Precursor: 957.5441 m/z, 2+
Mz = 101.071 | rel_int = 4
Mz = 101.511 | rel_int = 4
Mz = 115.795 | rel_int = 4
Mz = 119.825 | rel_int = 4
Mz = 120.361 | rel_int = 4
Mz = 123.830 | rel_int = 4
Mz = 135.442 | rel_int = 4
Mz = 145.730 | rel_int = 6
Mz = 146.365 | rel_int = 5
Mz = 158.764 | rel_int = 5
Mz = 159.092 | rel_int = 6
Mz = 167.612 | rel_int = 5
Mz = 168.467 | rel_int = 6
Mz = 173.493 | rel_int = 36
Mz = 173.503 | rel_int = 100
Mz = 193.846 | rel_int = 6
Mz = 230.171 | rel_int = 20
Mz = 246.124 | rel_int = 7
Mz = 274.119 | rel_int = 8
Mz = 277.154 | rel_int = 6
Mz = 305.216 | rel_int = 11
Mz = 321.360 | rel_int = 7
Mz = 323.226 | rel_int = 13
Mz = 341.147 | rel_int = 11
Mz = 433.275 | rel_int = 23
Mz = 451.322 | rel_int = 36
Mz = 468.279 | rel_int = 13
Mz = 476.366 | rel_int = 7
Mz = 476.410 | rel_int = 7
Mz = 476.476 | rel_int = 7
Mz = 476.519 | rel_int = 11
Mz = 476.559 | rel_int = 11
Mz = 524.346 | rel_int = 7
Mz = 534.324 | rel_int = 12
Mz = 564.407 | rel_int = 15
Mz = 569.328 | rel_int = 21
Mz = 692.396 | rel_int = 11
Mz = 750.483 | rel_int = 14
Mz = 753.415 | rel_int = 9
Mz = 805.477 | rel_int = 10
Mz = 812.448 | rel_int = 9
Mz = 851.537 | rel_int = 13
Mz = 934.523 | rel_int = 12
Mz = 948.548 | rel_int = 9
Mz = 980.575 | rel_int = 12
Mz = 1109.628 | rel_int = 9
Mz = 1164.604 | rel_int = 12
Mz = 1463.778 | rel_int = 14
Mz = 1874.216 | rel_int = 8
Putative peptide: (tmtpro)-QTTGIEETWLK(tmtpro) - 0.99
Modified residues: a TMTpro tag on the N-terminus and a TMTpro tag on K11; Molecular formula: C74[13C]14H142N16[15N]4O26; Precursor error: -1.0 ppm; Matched intensity: 37%; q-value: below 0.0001; Taxon: Mus musculus; Measured neutral mass: 1913.074 Da
Marked peaks: immonium Q = 101.071; immonium W = 159.092; cleaved tag = 305.216; b1 = 433.275; y1 = 451.322; b2 = 534.324; y2 = 564.407; b4 = 692.396; y3 = 750.483; b5 = 805.477; y4 = 851.537; b6 = 934.523; precursor-H2O^2 = 948.548; y5 = 980.575; y6 = 1109.628; b8 = 1164.604; b10 = 1463.778

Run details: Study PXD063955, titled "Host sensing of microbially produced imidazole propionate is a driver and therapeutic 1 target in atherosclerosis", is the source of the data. The specimen is from Mus musculus. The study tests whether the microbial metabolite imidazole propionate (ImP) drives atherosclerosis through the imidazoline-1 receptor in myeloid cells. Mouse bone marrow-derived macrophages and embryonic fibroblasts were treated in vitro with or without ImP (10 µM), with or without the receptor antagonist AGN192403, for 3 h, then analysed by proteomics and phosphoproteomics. Enzymatic digestion was performed using trypsin. The fragmentation method was HCD, and the measurements were made on Orbitrap Fusion.